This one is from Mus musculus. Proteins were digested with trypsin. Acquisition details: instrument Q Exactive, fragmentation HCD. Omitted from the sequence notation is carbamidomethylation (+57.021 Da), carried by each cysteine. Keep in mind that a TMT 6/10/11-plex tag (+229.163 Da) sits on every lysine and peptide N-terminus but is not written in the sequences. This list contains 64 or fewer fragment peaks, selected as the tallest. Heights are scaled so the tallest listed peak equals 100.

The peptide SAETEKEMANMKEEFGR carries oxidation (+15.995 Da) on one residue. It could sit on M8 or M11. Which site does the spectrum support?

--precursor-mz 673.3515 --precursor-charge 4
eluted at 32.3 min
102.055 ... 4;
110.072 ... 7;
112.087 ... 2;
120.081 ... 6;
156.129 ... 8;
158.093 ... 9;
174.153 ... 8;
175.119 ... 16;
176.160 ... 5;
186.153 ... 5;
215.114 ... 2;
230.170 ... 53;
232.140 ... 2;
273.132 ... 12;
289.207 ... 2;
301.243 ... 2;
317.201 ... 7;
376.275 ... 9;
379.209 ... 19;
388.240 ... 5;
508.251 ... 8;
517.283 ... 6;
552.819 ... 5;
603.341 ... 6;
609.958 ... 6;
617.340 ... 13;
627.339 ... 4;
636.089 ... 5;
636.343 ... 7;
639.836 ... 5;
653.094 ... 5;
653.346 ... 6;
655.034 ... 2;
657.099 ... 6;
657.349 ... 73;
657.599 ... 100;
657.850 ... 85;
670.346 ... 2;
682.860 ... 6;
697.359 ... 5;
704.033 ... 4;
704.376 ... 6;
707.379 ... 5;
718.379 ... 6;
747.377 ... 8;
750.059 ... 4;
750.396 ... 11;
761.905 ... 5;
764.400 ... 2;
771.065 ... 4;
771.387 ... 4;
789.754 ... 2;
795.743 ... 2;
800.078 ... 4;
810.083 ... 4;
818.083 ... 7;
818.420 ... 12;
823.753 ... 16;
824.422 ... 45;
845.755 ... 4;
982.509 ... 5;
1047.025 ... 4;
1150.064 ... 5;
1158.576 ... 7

The fragment evidence, b8++ at 682.860 and b9++ at 718.379, agrees with M11 but not with M8. The modification is placed on M11, which gives SAETEKEMANM(ox)KEEFGR.

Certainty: 98%
Peak identities:
102.055  immonium E
112.087  immonium R-NH3
120.081  immonium F
158.093  y1-NH3
175.119  y1
215.114  y2-NH3
230.170  cleaved tag
232.140  y2
289.207  a1
317.201  b1
379.209  y3
388.240  b2
508.251  y4
517.283  b3
552.819  b6++
617.340  b7++
657.349  prec-CH4SO++++
657.599  prec-CH4SO++++ M+1
657.850  prec-CH4SO++++ M+2
682.860  b8++
718.379  b9++
747.377  b5